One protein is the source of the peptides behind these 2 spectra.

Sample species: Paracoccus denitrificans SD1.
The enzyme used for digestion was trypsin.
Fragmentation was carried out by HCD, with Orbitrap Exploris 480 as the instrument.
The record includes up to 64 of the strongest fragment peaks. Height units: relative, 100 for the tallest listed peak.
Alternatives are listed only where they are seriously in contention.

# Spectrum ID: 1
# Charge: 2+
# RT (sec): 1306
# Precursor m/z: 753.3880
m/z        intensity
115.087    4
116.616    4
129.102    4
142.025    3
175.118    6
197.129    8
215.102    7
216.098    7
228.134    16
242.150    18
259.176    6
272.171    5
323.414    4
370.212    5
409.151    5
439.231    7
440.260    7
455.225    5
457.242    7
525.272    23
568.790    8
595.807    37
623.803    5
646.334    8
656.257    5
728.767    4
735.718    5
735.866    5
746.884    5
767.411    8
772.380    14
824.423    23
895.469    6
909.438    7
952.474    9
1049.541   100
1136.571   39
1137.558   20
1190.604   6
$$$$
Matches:
- AAVQSPGAGPETPAPR | confident, 99%
What each peak is: 115.087 -> a2 | 175.118 -> y1 | 216.098 -> int QS | 228.134 -> int VQ | 242.150 -> b3 | 272.171 -> y2 | 370.212 -> b4 | 439.231 -> b5-H2O | 440.260 -> y4 | 457.242 -> b5 | 525.272 -> y11^2+ | 568.790 -> y12^2+ | 623.803 -> y13-H2O^2+ | 767.411 -> y7 | 824.423 -> y8 | 895.469 -> y9 | 952.474 -> y10 | 1049.541 -> y11 | 1136.571 -> y12

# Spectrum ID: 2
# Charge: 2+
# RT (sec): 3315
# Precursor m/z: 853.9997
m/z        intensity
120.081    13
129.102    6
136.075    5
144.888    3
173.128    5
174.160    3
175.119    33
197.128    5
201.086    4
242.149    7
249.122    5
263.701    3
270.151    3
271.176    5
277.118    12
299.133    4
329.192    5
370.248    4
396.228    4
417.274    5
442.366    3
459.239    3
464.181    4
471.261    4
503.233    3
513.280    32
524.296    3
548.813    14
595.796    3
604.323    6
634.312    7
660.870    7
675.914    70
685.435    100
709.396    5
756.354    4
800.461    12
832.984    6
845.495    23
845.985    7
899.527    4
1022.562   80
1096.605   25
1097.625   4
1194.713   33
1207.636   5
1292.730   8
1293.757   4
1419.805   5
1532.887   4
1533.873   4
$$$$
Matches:
- IQDRPVVVDGQIVIR | confident, 99%
What each peak is: 175.119 -> y1 | 197.128 -> int PV | 242.149 -> b2 | 271.176 -> y2-NH3 | 370.248 -> y3-NH3 | 396.228 -> b7-NH3^2+ | 513.280 -> b4 | 604.323 -> b11^2+ | 660.870 -> b12^2+ | 675.914 -> y12^2+ | 685.435 -> y6 | 709.396 -> b6 | 800.461 -> y7 | 845.495 -> precursor-NH3^2+ | 899.527 -> y8 | 1022.562 -> b9 | 1194.713 -> y11 | 1207.636 -> b11 | 1419.805 -> b13 | 1532.887 -> b14

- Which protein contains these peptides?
  Dihydrolipoyllysine-residue succinyltransferase component of 2-oxoglutarate dehydrogenase complex (Pden_0554, A1AZH2).

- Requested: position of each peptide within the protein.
  AAVQSPGAGPETPAPR (197-212), IQDRPVVVDGQIVIR (456-470).

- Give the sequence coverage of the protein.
  31 of 510 residues covered (6%).